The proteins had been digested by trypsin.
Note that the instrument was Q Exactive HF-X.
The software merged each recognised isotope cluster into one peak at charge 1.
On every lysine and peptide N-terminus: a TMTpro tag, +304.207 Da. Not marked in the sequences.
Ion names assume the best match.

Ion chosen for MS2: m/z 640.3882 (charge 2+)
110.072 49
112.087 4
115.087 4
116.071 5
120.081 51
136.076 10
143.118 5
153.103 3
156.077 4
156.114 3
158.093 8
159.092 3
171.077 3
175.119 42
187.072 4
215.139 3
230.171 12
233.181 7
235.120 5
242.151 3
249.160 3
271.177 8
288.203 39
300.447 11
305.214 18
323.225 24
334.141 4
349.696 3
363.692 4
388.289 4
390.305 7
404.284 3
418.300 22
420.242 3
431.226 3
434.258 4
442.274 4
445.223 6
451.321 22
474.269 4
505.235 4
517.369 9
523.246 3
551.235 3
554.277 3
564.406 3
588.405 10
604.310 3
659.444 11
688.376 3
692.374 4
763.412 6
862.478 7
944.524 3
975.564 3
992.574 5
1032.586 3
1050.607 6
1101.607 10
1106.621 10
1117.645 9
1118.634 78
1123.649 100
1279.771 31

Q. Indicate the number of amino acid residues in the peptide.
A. 9 amino acid residues.

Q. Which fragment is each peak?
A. {"immonium R-17": 112.087, "immonium F": 120.081, "y1-17": 158.093, "y1": 175.119, "int VAA": 242.151, "y2-17": 271.177, "y2": 288.203, "intact tag": 305.214, "int FGE": 334.141, "a1": 390.305, "b1": 418.300, "y4": 474.269, "b2": 517.369, "b3": 588.405, "y5-17": 604.310, "b4": 659.444, "y6": 692.374, "y7": 763.412, "y8": 862.478, "b7": 992.574, "p": 1279.771}

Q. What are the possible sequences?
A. LVAAFGELR
Confidence: very strong
Other possibilities: none close

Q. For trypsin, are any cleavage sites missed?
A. Missed sites: 0.

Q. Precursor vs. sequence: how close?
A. Computed m/z 640.3883, giving -0.2 ppm error.